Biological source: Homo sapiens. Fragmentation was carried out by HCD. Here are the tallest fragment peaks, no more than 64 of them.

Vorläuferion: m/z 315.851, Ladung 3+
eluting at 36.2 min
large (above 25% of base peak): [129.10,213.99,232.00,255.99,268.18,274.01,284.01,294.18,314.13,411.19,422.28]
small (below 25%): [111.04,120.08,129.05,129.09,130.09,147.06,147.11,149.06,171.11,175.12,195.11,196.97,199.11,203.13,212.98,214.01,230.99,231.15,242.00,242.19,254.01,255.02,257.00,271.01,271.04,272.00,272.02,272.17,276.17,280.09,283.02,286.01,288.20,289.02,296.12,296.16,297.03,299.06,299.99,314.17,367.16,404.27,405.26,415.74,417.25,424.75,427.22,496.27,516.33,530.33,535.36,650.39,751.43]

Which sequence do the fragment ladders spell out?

The 3+ precursor ion, m/z 315.851, has neutral mass 944.531 Da.

Stepping through the y ions from the C-terminus, beginning from water plus a proton (19.018):
y1 147.11: +128.09 = K
y2 294.18: +147.07 = F
y3 422.28: +128.10 = K
y4 535.36: +113.08 = L/I
y5 650.39: +115.03 = D
y6 751.43: +101.04 = T
From the final y ion to the whole peptide (MH+): 194.11 = perhaps P + P

b series, N-terminal residue first, counted from a proton (1.007):
b2 195.11: +194.10 = perhaps P + P
b3 296.16: +101.05 = T
b4 411.19: +115.03 = D

Putting the steps together: <gap 194.10>TDLKFK. This is not a full sequence. Leu and Ile weigh the same, so both are written L.

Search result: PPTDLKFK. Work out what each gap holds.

PP weighs 194.106, for the gap of 194.10.
Its calculated mass is 944.533 Da, and the precursor gives 944.531.

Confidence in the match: 0.99
Marked peaks:
mz,ion
120.08,Imm-F
129.10,y1-18
130.09,y1-17
147.11,y1
195.11,b2
203.13,y3-17(2+)
268.18,y4(2+)
276.17,y2-18
294.18,y2
296.12,int. PTD-18
296.16,b3
314.13,int. PTD
404.27,y3-18
411.19,b4
415.74,y7-18(2+)
422.28,y3
424.75,y7(2+)
427.22,int. PTDL
535.36,y4
650.39,y5
751.43,y6